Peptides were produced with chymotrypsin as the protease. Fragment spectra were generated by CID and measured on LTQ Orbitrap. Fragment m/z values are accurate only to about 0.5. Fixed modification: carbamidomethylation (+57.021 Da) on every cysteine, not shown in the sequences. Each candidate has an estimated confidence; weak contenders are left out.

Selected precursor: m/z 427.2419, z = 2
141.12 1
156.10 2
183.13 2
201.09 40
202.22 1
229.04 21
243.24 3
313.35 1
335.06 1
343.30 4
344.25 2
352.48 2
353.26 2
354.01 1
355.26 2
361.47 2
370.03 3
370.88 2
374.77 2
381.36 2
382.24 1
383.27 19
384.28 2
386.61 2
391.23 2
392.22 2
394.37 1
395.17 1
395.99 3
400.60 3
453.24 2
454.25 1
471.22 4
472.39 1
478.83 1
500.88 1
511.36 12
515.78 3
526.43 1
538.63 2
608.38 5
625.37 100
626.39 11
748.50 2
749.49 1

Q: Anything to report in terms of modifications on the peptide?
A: Modifications to report: none.

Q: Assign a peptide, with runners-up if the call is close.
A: DINKPGPL
Assignment confidence: 0.99

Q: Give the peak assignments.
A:
383.27,y4
511.36,y5
625.37,y6
370.03,y7^2
343.30,b3
471.22,b4
201.09,a2
229.04,b2 or y2
384.28,y4 isotope
472.39,b4 isotope
626.39,y6 isotope

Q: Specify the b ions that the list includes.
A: b3 and b4.

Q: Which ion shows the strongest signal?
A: The ion y6 accounts for m/z 625.37: the last 6 residues (NKPGPL), charge 1+.

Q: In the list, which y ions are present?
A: y4, y5, y6 and y7.